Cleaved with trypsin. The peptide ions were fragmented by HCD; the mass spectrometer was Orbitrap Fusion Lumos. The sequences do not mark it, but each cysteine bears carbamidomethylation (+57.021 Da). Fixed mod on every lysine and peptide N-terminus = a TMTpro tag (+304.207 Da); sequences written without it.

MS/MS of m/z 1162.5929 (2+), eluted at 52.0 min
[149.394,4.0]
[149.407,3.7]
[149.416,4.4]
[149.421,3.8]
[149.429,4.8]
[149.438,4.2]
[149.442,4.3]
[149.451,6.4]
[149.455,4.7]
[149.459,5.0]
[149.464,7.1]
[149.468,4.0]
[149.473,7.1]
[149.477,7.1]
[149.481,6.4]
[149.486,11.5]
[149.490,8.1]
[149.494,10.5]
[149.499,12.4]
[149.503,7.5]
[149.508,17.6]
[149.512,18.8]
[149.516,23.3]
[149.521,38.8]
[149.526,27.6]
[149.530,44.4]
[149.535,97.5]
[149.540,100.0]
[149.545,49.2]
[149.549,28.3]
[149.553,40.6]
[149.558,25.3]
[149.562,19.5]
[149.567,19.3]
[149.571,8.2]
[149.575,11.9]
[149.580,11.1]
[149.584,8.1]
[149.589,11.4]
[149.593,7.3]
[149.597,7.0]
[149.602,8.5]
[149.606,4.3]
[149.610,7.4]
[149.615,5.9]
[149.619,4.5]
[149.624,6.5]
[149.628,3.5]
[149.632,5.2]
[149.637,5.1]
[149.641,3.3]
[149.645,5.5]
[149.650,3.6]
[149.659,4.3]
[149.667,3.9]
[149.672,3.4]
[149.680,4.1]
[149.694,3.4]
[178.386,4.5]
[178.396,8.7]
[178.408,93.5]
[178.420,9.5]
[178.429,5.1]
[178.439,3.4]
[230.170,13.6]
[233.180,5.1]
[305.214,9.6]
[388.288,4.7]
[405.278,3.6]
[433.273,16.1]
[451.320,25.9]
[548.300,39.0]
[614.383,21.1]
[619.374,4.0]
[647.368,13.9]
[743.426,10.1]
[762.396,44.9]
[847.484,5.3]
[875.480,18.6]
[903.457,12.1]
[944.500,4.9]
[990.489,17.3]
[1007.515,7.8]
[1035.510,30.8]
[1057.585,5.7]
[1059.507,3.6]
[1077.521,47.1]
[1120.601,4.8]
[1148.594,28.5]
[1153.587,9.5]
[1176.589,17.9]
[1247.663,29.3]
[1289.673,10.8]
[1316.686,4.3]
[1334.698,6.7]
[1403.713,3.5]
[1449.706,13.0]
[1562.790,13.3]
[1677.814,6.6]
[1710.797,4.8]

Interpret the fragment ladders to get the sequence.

The precursor m/z of 1162.5929 at charge 2+ translates to a neutral mass of 2323.171 Da.

In the y series, reading runs from the C-terminus and begins at water plus a proton (19.018):
y1 451.320: +432.302 = K(+304.21)
y2 614.383: +163.063 = Y
y3 743.426: +129.043 = E
y4 903.457: +160.031 = C(+57.02)
y5 990.489: +87.032 = S
y6 1077.521: +87.032 = S
y7 1176.589: +99.068 = V
y8 1289.673: +113.084 = L/I
y9 1449.706: +160.033 = C(+57.02)
y10 1562.790: +113.084 = L/I
y11 1677.814: +115.024 = D
Interval from the last y ion to the full peptide (MH+): 646.36 = a gap that this step does not resolve

b series, reading in from the N-terminus, initial value a proton (1.007):
b1 433.273: +432.266 = Q with the terminal +304.21
b2 548.300: +115.027 = D
b3 647.368: +99.068 = V
b4 762.396: +115.028 = D
b5 875.480: +113.084 = L/I
b6 1035.510: +160.030 = C(+57.02)
b7 1148.594: +113.084 = L/I
b8 1247.663: +99.069 = V
b9 1334.698: +87.035 = S
b(n) 1710.797: +376.099 = a gap that this step does not resolve
Between the last b ion and the whole peptide (MH+ - H2O): 595.37 = possibly K(+304.21) + Y

QDVDLCLVSSCEYK is the matched peptide, and its calculated mass is 2323.169 Da. The masses do not tell L from I, so that choice is not read from the ladders.

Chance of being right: 99%
Peak identities:
305.214 → whole tag
405.278 → a1
433.273 → b1
451.320 → y1
548.300 → b2
614.383 → y2
619.374 → a3
647.368 → b3
743.426 → y3
762.396 → b4
847.484 → a5
875.480 → b5
903.457 → y4
990.489 → y5
1007.515 → a6
1035.510 → b6
1059.507 → y6-H2O
1077.521 → y6
1120.601 → a7
1148.594 → b7
1153.587 → precursor-H2O^2
1176.589 → y7
1247.663 → b8
1289.673 → y8
1316.686 → b9-H2O
1334.698 → b9
1403.713 → b10-H2O
1449.706 → y9
1562.790 → y10
1677.814 → y11
1710.797 → b12